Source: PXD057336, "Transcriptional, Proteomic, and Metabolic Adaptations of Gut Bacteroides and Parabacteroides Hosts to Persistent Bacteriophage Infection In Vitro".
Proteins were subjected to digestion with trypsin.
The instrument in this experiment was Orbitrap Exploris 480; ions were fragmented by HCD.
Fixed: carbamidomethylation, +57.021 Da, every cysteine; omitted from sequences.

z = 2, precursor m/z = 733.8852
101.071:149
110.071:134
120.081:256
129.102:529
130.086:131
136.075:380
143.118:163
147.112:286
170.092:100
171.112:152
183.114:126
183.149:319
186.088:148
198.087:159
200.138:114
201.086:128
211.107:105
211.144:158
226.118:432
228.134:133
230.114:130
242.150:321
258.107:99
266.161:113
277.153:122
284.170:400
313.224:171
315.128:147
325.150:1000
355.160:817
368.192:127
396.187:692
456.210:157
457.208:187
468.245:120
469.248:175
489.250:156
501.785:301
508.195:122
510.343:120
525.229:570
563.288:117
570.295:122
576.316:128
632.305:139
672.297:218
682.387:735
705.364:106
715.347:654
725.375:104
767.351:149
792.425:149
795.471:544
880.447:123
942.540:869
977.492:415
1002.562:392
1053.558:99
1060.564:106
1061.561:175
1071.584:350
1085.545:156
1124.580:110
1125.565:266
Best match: (-17.03)-QVNAEFLGDLIHK, probability 99%
PTMs: cyclisation to pyroglutamate on the N-terminus
Elemental formula: C67H103N17O20
Theoretical neutral mass: 1465.7565 Da
Error: -0.5 ppm
Intensity explained: 51%
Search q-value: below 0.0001
Protein: Acetylglutamate kinase (argB, A0A6N2X1T2)
Position in protein: 127-139
Taxon: Bacteroides intestinalis
Stretches of unproven order: Q1-V2, G8-D9
Identified fragments:
| m/z | ion |
|---|---|
| 101.071 | imm. Q |
| 110.071 | imm. H |
| 120.081 | imm. F |
| 129.102 | y1-H2O |
| 130.086 | y1-NH3 |
| 143.118 | internal LG-CO |
| 147.112 | y1 |
| 171.112 | internal LG |
| 183.114 | a2 |
| 186.088 | internal NA |
| 201.086 | internal AE |
| 211.107 | b2 |
| 266.161 | y2-H2O |
| 284.170 | y2 |
| 315.128 | internal NAE |
| 325.150 | b3 |
| 368.192 | a4 |
| 396.187 | b4 |
| 510.343 | y4 |
| 525.229 | b5 |
| 672.297 | b6 |
| 682.387 | y6 |
| 725.375 | parent-NH3++ |
| 795.471 | y7 |
| 942.540 | y8 |
| 1071.584 | y9 |